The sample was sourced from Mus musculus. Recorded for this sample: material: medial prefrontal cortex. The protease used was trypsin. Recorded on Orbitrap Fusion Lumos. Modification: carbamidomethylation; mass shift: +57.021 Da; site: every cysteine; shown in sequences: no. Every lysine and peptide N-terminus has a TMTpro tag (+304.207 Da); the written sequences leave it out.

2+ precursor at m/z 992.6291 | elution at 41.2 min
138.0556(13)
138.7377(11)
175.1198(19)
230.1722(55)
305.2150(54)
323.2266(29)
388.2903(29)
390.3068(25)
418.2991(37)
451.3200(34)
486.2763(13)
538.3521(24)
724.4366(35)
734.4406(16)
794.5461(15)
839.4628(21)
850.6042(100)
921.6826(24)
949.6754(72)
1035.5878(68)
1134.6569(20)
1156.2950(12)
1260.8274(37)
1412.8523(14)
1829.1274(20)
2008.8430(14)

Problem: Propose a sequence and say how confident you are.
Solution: IKVPVDWSK
ID confidence: 0.99

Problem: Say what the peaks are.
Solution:
mz,ion
305.2150,intact tag
390.3068,a1
418.2991,b1
451.3200,y1
538.3521,y2
724.4366,y3
839.4628,y4
850.6042,b2
921.6826,a3
949.6754,b3
1035.5878,y6
1134.6569,y7
1260.8274,b6

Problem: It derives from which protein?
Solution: Plastin-3 (Pls3, Q99K51), residues 436 to 444.